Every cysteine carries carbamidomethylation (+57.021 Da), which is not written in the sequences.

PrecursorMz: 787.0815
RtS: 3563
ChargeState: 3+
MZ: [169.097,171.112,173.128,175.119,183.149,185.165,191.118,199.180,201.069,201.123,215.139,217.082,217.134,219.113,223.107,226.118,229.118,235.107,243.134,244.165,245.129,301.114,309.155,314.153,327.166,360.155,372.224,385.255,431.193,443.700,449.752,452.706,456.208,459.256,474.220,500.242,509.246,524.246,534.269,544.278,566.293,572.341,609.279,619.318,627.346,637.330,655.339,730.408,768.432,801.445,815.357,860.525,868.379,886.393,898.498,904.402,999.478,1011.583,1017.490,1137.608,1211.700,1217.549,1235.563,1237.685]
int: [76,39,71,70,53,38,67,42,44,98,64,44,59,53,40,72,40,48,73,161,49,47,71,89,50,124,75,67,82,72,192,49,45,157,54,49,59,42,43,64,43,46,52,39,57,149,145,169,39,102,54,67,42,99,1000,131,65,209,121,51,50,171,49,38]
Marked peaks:
- internal PA, 169.097
- internal SI-CO, 173.128
- internal SI, 201.123
- internal TL, 215.139
- a2, 217.082
- internal PF-CO, 217.134
- internal PAG, 226.118
- y2, 244.165
- internal PF, 245.129
- internal PAGT, 327.166
- internal PFD, 360.155
- y4, 372.224
- internal PFDA, 431.193
- b8-H2O 2+, 443.700
- y10 2+, 449.752
- b8 2+, 452.706
- b4-H2O, 456.208
- y5, 459.256
- b4, 474.220
- b9-H2O 2+, 500.242
- b9 2+, 509.246
- internal PFDAL, 544.278
- y6, 572.341
- b11-H2O 2+, 609.279
- y8, 730.408
- y9, 801.445
- b7-H2O, 815.357
- b8-H2O, 886.393
- y10, 898.498
- b8, 904.402
- b9-H2O, 999.478
- y11, 1011.583
- b9, 1017.490
- y13, 1211.700
- b11-H2O, 1217.549
- b11, 1235.563
Ranked matches:
1. EDKTPFDALMSILPAGTLSGAPK (prob. 99%)
Mods: none
Theoretical neutral mass: 2358.2141 Da
Mass error: +3.6 ppm
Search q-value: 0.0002
Protein match: Anthranilate synthase component 1 (trpE, A3DDT0)
Location: 386-408
Precursor neutral mass: 2358.223 Da

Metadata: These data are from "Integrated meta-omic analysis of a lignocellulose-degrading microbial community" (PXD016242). The protease here was trypsin. Instrument: Q Exactive, HCD.